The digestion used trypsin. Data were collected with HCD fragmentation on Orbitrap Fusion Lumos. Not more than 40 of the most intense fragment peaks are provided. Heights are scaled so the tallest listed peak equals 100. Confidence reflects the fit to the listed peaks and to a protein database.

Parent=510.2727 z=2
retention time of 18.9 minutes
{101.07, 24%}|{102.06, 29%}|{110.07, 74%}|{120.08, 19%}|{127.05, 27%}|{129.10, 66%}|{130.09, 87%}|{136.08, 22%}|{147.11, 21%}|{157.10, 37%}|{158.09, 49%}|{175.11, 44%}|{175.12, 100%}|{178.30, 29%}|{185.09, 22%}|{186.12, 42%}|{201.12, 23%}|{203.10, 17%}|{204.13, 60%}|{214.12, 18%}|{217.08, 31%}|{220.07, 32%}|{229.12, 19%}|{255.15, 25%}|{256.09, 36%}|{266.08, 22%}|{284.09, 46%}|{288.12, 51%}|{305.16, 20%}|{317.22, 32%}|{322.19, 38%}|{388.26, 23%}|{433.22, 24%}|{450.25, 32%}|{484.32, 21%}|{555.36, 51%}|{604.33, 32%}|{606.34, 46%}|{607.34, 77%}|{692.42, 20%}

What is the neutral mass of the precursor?
The value is 1018.531 Da, the product of (m/z − 1.00728) and 2.

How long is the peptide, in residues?
Length: 10 residues.

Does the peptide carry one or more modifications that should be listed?
Modifications to report: none.

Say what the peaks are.
147.11  y1
204.13  y2
317.22  y3
388.26  y4
604.33  y6
203.10  b2
129.10  y1-H2O
130.09  y1-NH3
186.12  y2-H2O
185.09  b2-H2O
175.11  a2
288.12  int(SEA)
102.06  immonium E

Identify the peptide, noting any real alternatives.
1) TTNVSEALGK, probability 99%

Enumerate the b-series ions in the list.
b2.

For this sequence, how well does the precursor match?
That is an error of +1.3 ppm, since the calculated m/z is 510.2720.

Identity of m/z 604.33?
m/z 604.33: y6, the last 6 residues (SEALGK), charge 1+.

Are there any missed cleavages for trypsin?
It has none.